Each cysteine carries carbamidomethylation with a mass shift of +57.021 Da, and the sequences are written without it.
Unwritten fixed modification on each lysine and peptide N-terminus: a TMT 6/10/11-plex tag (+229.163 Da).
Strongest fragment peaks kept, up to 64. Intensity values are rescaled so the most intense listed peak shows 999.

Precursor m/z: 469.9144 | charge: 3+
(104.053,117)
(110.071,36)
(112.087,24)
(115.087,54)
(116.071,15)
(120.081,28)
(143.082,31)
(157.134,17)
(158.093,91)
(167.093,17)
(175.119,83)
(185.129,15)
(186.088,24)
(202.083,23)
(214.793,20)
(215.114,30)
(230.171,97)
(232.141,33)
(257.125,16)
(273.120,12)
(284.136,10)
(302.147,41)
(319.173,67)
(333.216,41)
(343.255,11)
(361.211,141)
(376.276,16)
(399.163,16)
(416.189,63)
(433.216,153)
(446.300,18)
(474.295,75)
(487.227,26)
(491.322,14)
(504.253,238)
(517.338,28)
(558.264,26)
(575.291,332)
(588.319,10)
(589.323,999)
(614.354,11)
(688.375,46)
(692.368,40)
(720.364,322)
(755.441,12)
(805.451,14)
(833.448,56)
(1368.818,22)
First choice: MIDMLAANSGR
Chance of being right: 99%
Modifications: only the fixed ones; Calculated monoisotopic mass: 1406.7213 Da; Error: +0.1 ppm; Explained intensity: 93%; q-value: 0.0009; Organism: Homo sapiens; Neutral mass: 1406.721 Da; Stretches of unproven order: none
Ion assignments: {"Imm-M": 104.05, "Imm-R-NH3": 112.09, "internal AA-CO": 115.09, "internal AA": 143.08, "internal LA-CO": 157.13, "y1-NH3": 158.09, "y1": 175.12, "internal LA": 185.13, "internal AN": 186.09, "internal NS": 202.08, "y2-NH3": 215.11, "tag ion": 230.17, "y2": 232.14, "internal AAN": 257.13, "internal ANS": 273.12, "y3-NH3": 302.15, "y3": 319.17, "a1": 333.22, "b1": 361.21, "y4-NH3": 416.19, "y4": 433.22, "a2": 446.30, "b2": 474.30, "y5-NH3": 487.23, "y5": 504.25, "y6-NH3": 558.26, "y6": 575.29, "b3": 589.32, "y7": 688.38, "a4": 692.37, "b4": 720.36, "a5": 805.45, "b5": 833.45}

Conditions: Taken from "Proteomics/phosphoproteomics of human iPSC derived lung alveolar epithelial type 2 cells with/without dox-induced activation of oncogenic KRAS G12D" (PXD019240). The sample derives from Homo sapiens. Conditions of this sample: strain: iPSC line with NKX2-1 GFP and SFTPC tdTomato reporters; material: iPSC-derived alveolar epithelial type 2 cells; genotype: doxycycline-inducible KRAS G12D in AAVS1; extract: whole proteome; tmt mix: doxycycline vs vehicle. Proteins were proteolysed with trypsin. MS used: Q Exactive HF-X. Fragment m/z values are singly charged equivalents where a charge could be assigned, and as recorded otherwise.